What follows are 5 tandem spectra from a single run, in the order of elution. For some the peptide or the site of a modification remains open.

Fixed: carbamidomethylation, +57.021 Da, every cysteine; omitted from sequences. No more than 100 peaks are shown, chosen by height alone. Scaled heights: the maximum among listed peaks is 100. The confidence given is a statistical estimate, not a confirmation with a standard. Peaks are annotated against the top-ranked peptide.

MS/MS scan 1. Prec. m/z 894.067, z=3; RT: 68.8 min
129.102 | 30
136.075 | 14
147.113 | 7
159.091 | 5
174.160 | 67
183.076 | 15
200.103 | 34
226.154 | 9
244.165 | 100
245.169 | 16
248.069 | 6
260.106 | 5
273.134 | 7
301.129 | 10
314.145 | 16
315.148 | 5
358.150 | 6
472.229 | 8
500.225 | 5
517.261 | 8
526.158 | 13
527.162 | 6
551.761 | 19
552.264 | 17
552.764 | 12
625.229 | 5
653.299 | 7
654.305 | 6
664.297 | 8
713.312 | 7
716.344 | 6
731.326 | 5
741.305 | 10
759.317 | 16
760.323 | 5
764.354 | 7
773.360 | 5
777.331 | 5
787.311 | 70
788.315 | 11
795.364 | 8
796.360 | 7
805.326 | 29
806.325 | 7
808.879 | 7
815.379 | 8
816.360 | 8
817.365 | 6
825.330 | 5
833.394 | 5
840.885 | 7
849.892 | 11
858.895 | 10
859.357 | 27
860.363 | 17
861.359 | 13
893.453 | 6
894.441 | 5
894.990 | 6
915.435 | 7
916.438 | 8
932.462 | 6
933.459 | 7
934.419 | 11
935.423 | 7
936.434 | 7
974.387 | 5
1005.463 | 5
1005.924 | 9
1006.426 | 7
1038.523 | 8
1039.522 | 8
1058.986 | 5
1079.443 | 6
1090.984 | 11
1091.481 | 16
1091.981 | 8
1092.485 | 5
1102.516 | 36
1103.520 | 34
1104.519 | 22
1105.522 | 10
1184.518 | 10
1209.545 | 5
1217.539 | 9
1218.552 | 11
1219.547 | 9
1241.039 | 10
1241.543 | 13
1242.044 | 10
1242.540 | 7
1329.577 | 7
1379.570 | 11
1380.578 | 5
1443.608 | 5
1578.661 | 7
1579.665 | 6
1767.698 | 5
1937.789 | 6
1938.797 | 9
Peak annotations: no assignments
Proposed sequence: unassigned

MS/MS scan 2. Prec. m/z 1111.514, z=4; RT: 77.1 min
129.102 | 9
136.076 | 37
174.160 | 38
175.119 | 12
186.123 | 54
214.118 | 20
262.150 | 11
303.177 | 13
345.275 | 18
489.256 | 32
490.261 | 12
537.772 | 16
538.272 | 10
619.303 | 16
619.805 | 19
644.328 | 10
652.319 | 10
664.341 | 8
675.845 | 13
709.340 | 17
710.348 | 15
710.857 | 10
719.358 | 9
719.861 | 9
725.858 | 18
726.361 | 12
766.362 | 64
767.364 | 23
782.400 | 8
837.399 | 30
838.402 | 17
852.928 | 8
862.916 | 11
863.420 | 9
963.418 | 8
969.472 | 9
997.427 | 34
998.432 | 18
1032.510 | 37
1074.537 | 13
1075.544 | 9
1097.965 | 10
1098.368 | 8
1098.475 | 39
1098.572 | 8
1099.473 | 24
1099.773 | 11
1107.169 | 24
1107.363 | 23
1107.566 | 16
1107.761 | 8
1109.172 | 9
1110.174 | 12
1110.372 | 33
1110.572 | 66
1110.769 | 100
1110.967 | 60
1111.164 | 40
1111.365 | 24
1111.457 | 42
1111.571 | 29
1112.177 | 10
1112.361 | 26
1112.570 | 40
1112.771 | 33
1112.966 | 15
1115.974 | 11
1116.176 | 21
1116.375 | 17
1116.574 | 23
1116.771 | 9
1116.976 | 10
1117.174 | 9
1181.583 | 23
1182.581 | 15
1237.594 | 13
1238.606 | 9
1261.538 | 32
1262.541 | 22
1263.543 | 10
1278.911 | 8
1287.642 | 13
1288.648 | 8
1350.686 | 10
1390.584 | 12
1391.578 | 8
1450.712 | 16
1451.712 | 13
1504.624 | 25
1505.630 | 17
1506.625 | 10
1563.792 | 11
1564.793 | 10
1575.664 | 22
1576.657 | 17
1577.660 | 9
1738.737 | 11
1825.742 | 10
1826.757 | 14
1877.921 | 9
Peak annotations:
175.119  y1+
303.177  y2+
489.256  y3+
652.319  y4+
709.340  y5+
766.362  y6+
837.399  y7+
997.427  y8+
1098.475  y9+
1261.538  y10+
1390.584  y11+
1504.624  y12+
1575.664  y13+
1738.737  y14+
1825.742  y15+
214.118  b2+
1287.642  b12+
644.328  b12++
1450.712  b13+
725.858  b13++
1563.792  b14+
782.400  b14++
969.472  b18++
852.928  b16-NH3++
186.123  a2+
136.076  Y immonium
490.261  y3+ 13C
710.348  y5+ 13C
726.361  b13++ 13C
767.364  y6+ 13C
838.402  y7+ 13C
998.432  y8+ 13C
1099.473  y9+ 13C
1262.541  y10+ 13C
1263.543  y10+ 13C2
1288.648  b12+ 13C
1391.578  y11+ 13C
1451.712  b13+ 13C
1505.630  y12+ 13C
1506.625  y12+ 13C2
1564.793  b14+ 13C
1576.657  y13+ 13C
1577.660  y13+ 13C2
1826.757  y15+ 13C
Proposed sequence: NVPAGYRPFVDAYISATDVNSYTLSYANEYTCAGGYWQR as its M+3 isotope
Est. probability: 0.90
Other possibilities: NVPAGYRPFVDAYISATDVN[Deamidated]SYTLSYANEYTCAGGYWQR as its M+2 isotope, probability 0.10
The 1 Da shift has two readings: isotope or deamidation.
PTMs: only the fixed ones; Molecular formula: C200H283N51O63S; Matched intensity: 43%; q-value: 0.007

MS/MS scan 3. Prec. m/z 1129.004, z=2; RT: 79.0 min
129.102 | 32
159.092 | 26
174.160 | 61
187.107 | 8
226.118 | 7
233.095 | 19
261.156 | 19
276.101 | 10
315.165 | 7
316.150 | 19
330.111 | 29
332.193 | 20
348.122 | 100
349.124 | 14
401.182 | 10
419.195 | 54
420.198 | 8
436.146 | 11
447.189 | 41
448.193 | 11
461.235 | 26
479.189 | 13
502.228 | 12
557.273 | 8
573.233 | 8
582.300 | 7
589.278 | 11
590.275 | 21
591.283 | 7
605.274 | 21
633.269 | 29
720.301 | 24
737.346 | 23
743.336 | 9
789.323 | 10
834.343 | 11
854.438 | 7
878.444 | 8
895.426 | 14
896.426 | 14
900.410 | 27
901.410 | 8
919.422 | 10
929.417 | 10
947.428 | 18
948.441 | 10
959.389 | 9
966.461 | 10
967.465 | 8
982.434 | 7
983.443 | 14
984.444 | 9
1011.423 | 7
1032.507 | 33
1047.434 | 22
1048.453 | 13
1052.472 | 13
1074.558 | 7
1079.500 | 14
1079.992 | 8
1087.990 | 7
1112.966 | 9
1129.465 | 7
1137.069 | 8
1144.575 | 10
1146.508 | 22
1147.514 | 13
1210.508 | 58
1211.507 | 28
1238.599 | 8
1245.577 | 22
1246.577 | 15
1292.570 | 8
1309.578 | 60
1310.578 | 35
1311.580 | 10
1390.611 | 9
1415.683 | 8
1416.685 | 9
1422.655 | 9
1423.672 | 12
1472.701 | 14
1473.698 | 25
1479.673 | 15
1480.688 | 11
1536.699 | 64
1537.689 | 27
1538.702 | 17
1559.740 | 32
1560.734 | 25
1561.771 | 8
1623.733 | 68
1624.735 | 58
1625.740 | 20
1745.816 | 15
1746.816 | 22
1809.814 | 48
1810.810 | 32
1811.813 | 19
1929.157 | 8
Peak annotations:
261.156  y2+
332.193  y3+
461.235  y4+
590.275  y5+
737.346  y6+
900.410  y7+
1210.508  y9+
1309.578  y10+
1422.655  y11+
1479.673  y12+
1536.699  y13+
1623.733  y14+
1809.814  y15+
233.095  b2+
348.122  b3+
447.189  b4+
633.269  b5+
720.301  b6+
834.343  b8+
947.428  b9+
129.102  y1-H2O+
315.165  y3-NH3+
983.443  y8-CH4SO+
1146.508  y9-CH4SO+
1245.577  y10-CH4SO+
1415.683  y12-CH4SO+
1472.701  y13-CH4SO+
1559.740  y14-CH4SO+
1745.816  y15-CH4SO+
330.111  b3-H2O+
929.417  b9-H2O+
419.195  a4+
605.274  a5+
316.150  int(TDV)
401.182  int(DVW)
502.228  int(TDVW)
573.233  int(VYM[Oxidation]Y)
159.092  W immonium
349.124  b3+ 13C
420.198  a4+ 13C
448.193  b4+ 13C
591.283  y5+ 13C
901.410  y7+ 13C
984.444  y8-CH4SO+ 13C
1147.514  y9-CH4SO+ 13C
1211.507  y9+ 13C
1246.577  y10-CH4SO+ 13C
1310.578  y10+ 13C
1311.580  y10+ 13C2
1416.685  y12-CH4SO+ 13C
1473.698  y13-CH4SO+ 13C
1480.688  y12+ 13C
1560.734  y14-CH4SO+ 13C
1624.735  y14+ 13C
1625.740  y14+ 13C2
1746.816  y15-CH4SO+ 13C
1810.810  y15+ 13C
1811.813  y15+ 13C2
Proposed sequence: MTDVWSGGIVYM[Oxidation]YFEEANK as its M+1 isotope
Est. probability: 0.99
PTMs: oxidation on M12; Molecular formula: C102H146N22O32S2; Matched intensity: 74%; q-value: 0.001

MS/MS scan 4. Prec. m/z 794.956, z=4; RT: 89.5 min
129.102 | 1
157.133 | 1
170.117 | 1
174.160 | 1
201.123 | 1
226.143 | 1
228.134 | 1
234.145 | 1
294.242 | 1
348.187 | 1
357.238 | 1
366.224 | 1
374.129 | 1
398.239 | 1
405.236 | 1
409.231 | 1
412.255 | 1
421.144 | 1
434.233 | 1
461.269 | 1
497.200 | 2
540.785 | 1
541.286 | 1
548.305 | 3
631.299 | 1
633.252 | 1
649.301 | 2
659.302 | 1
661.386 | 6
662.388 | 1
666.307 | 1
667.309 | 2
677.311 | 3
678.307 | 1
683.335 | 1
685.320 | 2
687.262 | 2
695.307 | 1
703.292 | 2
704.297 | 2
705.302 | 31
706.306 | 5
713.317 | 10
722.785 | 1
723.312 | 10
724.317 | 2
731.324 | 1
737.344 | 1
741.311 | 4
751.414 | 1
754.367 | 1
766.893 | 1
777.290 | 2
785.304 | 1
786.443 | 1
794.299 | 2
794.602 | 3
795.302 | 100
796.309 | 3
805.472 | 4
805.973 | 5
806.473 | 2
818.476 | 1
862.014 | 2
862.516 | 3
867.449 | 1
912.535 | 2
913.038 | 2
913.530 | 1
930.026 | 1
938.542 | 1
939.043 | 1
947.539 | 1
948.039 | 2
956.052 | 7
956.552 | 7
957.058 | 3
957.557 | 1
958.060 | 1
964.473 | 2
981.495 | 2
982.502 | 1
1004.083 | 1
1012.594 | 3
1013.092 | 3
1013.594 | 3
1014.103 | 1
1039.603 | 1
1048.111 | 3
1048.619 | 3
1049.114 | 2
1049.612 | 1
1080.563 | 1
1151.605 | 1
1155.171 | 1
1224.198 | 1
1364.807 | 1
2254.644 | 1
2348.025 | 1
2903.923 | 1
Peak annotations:
234.145  y2+
348.187  y3+
461.269  y4+
548.305  y5+
661.386  y6+
805.472  y15++
862.014  y16++
912.535  y17++
956.052  y18++
1012.594  y19++
1048.111  y20++
374.129  b4+
683.335  b7+
754.367  b8+
867.449  b9+
981.495  b10+
1080.563  b11+
1151.605  b12+
129.102  y1-H2O+
947.539  y18-NH3++
1004.083  y19-NH3++
1039.603  y20-NH3++
666.307  b7-NH3+
737.344  b8-NH3+
964.473  b10-NH3+
398.239  int(ALNV)
412.255  int(LALN)
662.388  y6+ 13C
667.309  b7-NH3+ 13C
805.973  y15++ 13C
806.473  y15++ 13C2
862.516  y16++ 13C
913.038  y17++ 13C
948.039  y18-NH3++ 13C
956.552  y18++ 13C
957.058  y18++ 13C2
957.557  y18++ 13C3
982.502  b10+ 13C
1013.092  y19++ 13C
1013.594  y19++ 13C2
1014.103  y19++ 13C3
1048.619  y20++ 13C
1049.114  y20++ 13C2
1049.612  y20++ 13C3
Proposed sequence: SDNGPVLALNVALSTLVRPVINNGVISLNSK as its M+2 isotope
Est. probability: 0.99
PTMs: none; Molecular formula: C139H240N40O44; Matched intensity: 29%; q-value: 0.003

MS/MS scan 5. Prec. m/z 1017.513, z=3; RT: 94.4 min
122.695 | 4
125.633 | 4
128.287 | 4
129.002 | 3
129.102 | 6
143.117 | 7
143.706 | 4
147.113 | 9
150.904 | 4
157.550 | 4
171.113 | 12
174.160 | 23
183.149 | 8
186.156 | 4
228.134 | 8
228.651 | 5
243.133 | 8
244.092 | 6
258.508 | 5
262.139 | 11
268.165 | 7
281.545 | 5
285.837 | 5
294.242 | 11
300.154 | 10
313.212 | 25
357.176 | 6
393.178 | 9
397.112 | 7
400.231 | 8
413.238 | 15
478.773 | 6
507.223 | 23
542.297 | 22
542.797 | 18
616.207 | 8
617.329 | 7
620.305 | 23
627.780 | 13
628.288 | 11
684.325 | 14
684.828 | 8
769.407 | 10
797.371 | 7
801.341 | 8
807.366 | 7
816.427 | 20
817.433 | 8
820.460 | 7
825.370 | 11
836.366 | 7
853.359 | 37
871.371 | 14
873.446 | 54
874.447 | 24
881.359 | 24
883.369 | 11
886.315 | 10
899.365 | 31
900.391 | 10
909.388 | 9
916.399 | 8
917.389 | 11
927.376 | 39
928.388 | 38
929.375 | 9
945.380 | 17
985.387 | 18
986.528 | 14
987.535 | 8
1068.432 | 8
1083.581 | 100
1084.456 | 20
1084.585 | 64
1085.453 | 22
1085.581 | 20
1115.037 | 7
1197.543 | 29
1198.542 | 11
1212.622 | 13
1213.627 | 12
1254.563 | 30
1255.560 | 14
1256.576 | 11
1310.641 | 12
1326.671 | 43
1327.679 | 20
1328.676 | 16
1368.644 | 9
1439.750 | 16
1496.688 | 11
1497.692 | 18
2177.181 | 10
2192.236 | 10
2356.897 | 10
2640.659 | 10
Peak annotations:
147.113  y1+
262.139  y2+
393.178  y3+
507.223  y4+
620.305  y5+
816.427  y7+
873.446  y8+
986.528  y9+
1083.581  y10+
542.297  y10++
1212.622  y11+
1326.671  y12+
1439.750  y13+
886.315  b8+
985.387  b9+
1084.456  b10+
1197.543  b11+
1254.563  b12+
1496.688  b14+
129.102  y1-H2O+
143.117  int(IG-CO)
171.113  int(IG)
228.134  int(LN)
243.133  int(IE)
244.092  int(NE)
268.165  int(PLG)
300.154  int(GIE)
357.176  int(LNE)
413.238  int(IGIE)
542.797  y10++ 13C
817.433  y7+ 13C
874.447  y8+ 13C
987.535  y9+ 13C
1084.585  y10+ 13C
1085.453  b10+ 13C
1085.581  y10+ 13C2
1198.542  b11+ 13C
1213.627  y11+ 13C
1255.560  b12+ 13C
1327.679  y12+ 13C
1328.676  y12+ 13C2
1497.692  b14+ 13C
Proposed sequence: YGGNEYSDVVIGIELLNEPLGPVLNMDK as its M+2 isotope
Est. probability: 0.99
PTMs: none; Molecular formula: C136H214N32O45S; Matched intensity: 57%; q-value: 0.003

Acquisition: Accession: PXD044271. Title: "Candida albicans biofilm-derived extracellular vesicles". The biological material was derived from Candida albicans. Peptides were produced with trypsin as the protease. Mass spectrometer: Q Exactive HF.